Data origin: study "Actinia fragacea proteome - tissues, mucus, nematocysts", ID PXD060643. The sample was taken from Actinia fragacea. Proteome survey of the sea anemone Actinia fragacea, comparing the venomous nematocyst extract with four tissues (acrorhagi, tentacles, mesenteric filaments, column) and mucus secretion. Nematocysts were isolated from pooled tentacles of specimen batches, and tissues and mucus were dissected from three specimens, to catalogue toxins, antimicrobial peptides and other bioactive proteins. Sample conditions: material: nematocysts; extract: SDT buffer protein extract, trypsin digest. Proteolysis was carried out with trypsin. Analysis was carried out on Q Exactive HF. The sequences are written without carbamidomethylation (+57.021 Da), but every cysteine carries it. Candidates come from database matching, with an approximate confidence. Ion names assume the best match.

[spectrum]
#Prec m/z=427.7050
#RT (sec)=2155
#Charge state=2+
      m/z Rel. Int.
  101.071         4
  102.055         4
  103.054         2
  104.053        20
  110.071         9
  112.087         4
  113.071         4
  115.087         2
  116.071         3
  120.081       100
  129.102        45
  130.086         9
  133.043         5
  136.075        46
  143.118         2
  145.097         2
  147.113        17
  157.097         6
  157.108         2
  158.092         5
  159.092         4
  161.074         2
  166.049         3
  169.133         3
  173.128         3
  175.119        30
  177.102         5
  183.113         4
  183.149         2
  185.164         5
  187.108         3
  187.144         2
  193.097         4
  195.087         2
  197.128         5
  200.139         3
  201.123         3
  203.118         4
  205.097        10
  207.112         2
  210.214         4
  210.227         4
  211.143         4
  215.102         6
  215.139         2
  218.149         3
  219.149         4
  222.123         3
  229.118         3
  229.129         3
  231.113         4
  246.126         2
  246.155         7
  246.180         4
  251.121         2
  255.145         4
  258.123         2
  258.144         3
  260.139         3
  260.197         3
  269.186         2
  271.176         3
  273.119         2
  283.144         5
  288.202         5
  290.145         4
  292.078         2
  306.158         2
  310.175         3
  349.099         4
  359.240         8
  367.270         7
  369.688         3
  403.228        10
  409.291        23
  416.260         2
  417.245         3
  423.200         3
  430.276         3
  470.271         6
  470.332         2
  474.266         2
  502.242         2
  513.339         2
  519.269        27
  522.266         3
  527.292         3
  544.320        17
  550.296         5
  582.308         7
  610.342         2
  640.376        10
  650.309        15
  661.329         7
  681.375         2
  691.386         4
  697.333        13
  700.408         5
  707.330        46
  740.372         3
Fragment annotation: {"175.119": "y1", "246.155": "y2", "359.240": "y3", "519.269": "y4", "260.139": "y4++", "650.309": "y5", "707.330": "y6", "205.097": "b2", "157.108": "y1-H2O", "158.092": "y1-NH3", "229.129": "y2-NH3", "502.242": "y4-NH3", "177.102": "a2", "349.099": "internal-GMC", "104.053": "Imm-M", "112.087": "Imm-R-NH3", "120.081": "Imm-F", "133.043": "Imm-C(cam)"}
Match: FGMCIAR 0.99
Modifications: only the fixed ones
Monoisotopic mass: 853.3939 Da
Mass error: +1.8 ppm
Intensity explained: 40%
Backbone bonds with an ion: 6 of 6
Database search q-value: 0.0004
Protein match: MAM and LDL-receptor class A domain-containing protein 2-like (LOC116297172, A0A6P8I808)
Position in protein: 1322-1328
Observed mass: 853.395 Da
Residues the ladder does not order: none